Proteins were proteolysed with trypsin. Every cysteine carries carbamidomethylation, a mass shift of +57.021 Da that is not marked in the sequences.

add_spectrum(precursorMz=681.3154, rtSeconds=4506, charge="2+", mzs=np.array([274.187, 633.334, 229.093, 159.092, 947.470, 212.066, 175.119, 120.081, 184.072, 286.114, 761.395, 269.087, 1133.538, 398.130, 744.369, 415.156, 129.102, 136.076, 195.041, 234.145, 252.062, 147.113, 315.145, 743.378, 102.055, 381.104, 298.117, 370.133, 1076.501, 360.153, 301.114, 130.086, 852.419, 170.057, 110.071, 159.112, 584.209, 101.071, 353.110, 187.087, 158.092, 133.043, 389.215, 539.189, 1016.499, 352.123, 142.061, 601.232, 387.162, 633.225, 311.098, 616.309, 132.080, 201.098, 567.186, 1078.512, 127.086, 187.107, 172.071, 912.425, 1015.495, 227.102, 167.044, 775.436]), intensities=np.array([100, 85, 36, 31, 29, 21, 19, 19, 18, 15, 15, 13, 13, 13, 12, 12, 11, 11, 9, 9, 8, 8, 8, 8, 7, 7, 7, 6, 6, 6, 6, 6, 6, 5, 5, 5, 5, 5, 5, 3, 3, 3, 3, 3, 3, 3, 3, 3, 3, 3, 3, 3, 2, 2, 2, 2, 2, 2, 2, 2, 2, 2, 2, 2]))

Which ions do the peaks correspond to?
y1 +R = 175.119, y2 +V = 274.187, y3 +D = 389.215, y5 +PF = 633.334, y6 +Q = 761.395, y7 +W = 947.470, y9 +GE = 1133.538, b2 +NN = 229.093, b3 +G = 286.114, b4 +E = 415.156, b5 +W = 601.232, y1-NH3 = 158.092, y5-NH3 = 616.309, y6-H2O = 743.378, y6-NH3 = 744.369, b2-NH3 = 212.066, b3-NH3 = 269.087, b4-NH3 = 398.130, b5-NH3 = 584.209, a2 = 201.098, a4 = 387.162, internal-NG = 172.071, internal-NGE = 301.114, internal-WQ = 315.145, internal-PFD = 360.153, imm. Q = 101.071, imm. E = 102.055, imm. F = 120.081, imm. W = 159.092

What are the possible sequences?
1. NNGEWQPFDVR | firm

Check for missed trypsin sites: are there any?
No missed sites.

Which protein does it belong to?
Cag pathogenicity island protein virB11 (virB11, A0A2Z5W9D4, Helicobacter pylori), residues 61 to 71; the same sequence is also encoded elsewhere (other genes: 8).

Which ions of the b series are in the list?
b2, b3, b4 and b5.

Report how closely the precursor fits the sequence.
The deviation from the calculated m/z of 681.3153 is +0.2 ppm.